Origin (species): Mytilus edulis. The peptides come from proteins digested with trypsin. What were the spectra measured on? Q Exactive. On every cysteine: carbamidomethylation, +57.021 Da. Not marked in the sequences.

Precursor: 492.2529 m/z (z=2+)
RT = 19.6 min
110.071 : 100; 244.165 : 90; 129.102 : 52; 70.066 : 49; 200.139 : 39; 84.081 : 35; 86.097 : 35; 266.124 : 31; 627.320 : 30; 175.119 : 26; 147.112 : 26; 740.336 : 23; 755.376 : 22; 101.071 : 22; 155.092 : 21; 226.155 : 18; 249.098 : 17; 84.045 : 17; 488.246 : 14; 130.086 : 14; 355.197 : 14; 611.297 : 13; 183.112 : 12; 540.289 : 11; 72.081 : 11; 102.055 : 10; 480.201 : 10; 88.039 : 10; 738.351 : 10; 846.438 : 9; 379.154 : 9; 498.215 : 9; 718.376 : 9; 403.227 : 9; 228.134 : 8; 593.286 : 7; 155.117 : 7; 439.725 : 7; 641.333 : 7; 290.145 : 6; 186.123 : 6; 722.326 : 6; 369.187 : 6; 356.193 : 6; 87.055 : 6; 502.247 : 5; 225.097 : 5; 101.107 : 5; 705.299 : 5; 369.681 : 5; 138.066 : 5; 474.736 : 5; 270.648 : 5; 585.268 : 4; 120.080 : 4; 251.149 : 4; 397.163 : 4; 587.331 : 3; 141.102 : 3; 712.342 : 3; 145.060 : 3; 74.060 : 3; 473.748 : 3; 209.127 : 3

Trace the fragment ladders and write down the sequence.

Converting the precursor at m/z 492.2529 (2+) to neutral mass gives 982.491 Da.

Stepping through the y ions from the C-terminus, beginning from water plus a proton (19.018):
y1 147.112: +128.094 = K
y2 244.165: +97.053 = P
y 587.331: +343.166 = an unassigned stretch
y 718.376: +131.045 = M
y 846.438: +128.062 = Q
What is left from the last y ion to MH+: 137.06 = H

b series (read from the N-terminus; start 1.007, a proton):
b2 266.124: +265.117 = a gap consistent with H + Q
b3 397.163: +131.039 = M
b4 498.215: +101.052 = T
b5 611.297: +113.082 = L/I
b6 740.336: +129.039 = E
Remainder from the last b ion to MH+ minus water: 225.15 = a gap consistent with K + P

Sequence matched: HQMTLEPK (theoretical mass 982.491 Da). The mass differences alone cannot distinguish L from I.

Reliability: 0.99
Assigned peaks: 147.112 y1, 244.165 y2, 587.331 y5, 718.376 y6, 846.438 y7, 266.124 b2, 397.163 b3, 498.215 b4, 611.297 b5, 740.336 b6, 129.102 y1-H2O, 130.086 y1-NH3, 226.155 y2-H2O, 355.197 y3-H2O, 249.098 b2-NH3, 379.154 b3-H2O, 480.201 b4-H2O, 593.286 b5-H2O, 722.326 b6-H2O, 712.342 a6, 70.066 immonium P, 74.060 immonium T, 84.045 immonium E-H2O, 84.081 immonium K-NH3, 86.097 immonium L/I, 101.071 immonium Q, 101.107 immonium K, 102.055 immonium E, 110.071 immonium H